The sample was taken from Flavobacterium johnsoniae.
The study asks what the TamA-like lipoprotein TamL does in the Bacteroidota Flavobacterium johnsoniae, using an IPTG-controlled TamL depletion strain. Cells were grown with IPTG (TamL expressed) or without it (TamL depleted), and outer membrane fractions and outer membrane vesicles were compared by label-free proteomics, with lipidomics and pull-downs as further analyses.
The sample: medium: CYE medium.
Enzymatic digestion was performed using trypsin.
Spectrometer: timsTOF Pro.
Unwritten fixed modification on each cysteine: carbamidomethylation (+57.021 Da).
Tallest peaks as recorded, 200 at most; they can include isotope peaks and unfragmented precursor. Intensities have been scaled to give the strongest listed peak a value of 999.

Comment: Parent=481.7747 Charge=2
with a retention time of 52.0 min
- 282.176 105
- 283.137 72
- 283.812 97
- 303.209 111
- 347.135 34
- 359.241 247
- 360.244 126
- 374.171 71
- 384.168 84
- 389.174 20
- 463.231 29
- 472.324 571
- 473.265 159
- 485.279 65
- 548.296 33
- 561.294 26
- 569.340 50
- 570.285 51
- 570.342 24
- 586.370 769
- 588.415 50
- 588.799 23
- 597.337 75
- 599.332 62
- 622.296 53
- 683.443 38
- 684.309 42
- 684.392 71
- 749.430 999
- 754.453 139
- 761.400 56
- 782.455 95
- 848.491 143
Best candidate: GGVYNILAR
How sure: almost certain
Mods: none | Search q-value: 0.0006 | Measured neutral mass: 961.535 Da | Peptide ends: one end was not made by the enzyme | Order not fixed by the main ion series: L7-R9
Matched peaks: y_6 = 749.43 | y_5 = 586.37 | y_4 = 472.32 | y_3 = 359.24 | precursor-NH3++ = 473.27 | y_7 = 848.49 | y_3 13C = 360.24 | y_5-NH3 = 569.34 | y_5-NH3 13C = 570.34